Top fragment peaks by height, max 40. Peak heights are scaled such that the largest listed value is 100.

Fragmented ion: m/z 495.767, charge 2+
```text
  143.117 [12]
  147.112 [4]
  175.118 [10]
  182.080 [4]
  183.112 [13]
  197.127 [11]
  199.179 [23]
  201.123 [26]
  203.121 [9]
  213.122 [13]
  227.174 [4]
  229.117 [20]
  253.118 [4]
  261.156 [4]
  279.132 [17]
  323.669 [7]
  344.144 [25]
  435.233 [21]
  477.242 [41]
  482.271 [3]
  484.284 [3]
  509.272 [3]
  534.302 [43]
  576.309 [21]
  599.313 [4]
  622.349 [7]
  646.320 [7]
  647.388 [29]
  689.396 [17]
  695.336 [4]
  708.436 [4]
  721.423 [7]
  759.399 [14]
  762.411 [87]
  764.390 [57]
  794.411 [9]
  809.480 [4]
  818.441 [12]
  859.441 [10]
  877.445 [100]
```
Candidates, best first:
  LDDLVRPY | 99%
PTMs: none
Calculated monoisotopic mass: 989.5182 Da
Organism: Homo sapiens
Observed mass: 989.519 Da
Cleavage: one end was not made by the enzyme
Order not shown by the fragments: none
Marked peaks:
  182.08 y1
  201.12 a2
  229.12 b2
  279.13 y2
  344.14 b3
  435.23 y3
  484.28 DLVR internal
  534.30 y4
  647.39 y5
  762.41 y6
  877.45 y7

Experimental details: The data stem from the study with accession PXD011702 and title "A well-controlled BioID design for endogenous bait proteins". The sample comes from Homo sapiens. Proteolysis was carried out with trypsin. The mass spectrometer was Q Exactive. The peak lists were processed by MaxQuant, which moves fragments of known charge to their 1+ m/z.